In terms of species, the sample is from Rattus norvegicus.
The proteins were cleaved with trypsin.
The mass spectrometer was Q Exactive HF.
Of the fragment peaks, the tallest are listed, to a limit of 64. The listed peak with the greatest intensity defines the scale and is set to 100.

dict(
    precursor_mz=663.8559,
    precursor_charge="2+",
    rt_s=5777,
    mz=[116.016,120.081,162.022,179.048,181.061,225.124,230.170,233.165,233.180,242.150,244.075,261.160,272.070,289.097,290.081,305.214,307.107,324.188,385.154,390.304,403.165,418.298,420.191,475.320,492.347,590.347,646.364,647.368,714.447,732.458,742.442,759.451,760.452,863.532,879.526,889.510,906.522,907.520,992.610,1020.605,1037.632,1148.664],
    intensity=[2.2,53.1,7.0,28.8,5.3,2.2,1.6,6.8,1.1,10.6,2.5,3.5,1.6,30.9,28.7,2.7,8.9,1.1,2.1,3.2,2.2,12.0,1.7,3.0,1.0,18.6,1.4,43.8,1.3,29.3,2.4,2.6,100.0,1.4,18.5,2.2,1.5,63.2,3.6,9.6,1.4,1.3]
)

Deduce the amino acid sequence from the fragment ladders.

Since the precursor at m/z 663.8559 has charge 2+, its neutral mass is 1325.697 Da.

y series | from C-terminus | start H2O + H+ (19.018):
y1 179.048: +160.030 = C(+57.02)
y2 307.107: +128.059 = Q
y3 420.191: +113.084 = L/I
Remainder from the last y ion to MH+: 906.51 = a gap, not read here

b series, N-terminal residue first, counted from a proton (1.007):
b1 418.298: +417.291 = L/I with the terminal +304.21
b2 475.320: +57.022 = G
b3 590.347: +115.027 = D
b4 647.368: +57.021 = G
b5 760.452: +113.084 = L/I
b6 907.520: +147.068 = F
b7 1020.605: +113.085 = L/I
b8 1148.664: +128.059 = Q
Beyond the last b ion, up to the whole peptide (MH+, less water): 160.03 = C(+57.02)

The match is the peptide (tmtpro)-LGDGLFLQC(cam). Its calculated mass is 1325.697 Da. The ladders do not distinguish L from I.

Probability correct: 99%
Peak annotations: 120.081 is imm(F), 179.048 is y_1, 233.165 is int LF-CO, 242.150 is int LQ, 261.160 is int LF, 289.097 is y_2-H2O, 290.081 is y_2-NH3, 305.214 is intact tag, 307.107 is y_2, 390.304 is a_1, 403.165 is y_3-NH3, 418.298 is b_1, 420.191 is y_3, 475.320 is b_2, 590.347 is b_3, 647.368 is b_4, 732.458 is a_5, 742.442 is b_5-H2O, 760.452 is b_5, 879.526 is a_6, 889.510 is b_6-H2O, 907.520 is b_6, 992.610 is a_7, 1020.605 is b_7, 1148.664 is b_8